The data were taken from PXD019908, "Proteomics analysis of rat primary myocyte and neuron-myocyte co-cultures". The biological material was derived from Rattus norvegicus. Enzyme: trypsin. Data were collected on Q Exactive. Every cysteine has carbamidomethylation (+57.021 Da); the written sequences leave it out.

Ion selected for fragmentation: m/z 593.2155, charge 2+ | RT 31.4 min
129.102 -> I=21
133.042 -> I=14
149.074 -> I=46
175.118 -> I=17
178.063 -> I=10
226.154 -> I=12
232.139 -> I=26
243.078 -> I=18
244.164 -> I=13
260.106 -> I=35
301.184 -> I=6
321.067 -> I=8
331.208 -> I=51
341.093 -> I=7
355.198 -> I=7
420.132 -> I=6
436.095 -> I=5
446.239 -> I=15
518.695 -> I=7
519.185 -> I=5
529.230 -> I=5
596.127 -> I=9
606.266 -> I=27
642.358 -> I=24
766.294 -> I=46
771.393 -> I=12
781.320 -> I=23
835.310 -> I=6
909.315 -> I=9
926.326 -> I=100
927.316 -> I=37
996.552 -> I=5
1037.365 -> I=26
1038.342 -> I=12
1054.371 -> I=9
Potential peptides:
1. MQCCCDVGR (confident, 99%)
Formula: C42H72N16O16S4
Explained intensity: 63%
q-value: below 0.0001
Source protein: Fibrillin-1 (Fbn1, A6HPX0)
Residues: 356-364
Protein's organism: Rattus norvegicus
Measured neutral mass: 1184.416 Da
Residues whose order the peaks leave open: none
Ions assigned:
  133.042 imm C(cam)
  175.118 y1
  232.139 y2
  243.078 b2-NH3
  260.106 b2
  321.067 internal CC
  331.208 y3
  420.132 b3
  436.095 internal CCD
  446.239 y4
  518.695 y8-H2O(2+)
  519.185 y8-NH3(2+)
  596.127 internal CCCD
  606.266 y5
  766.294 y6
  926.326 y7
  1037.365 y8-NH3
  1054.371 y8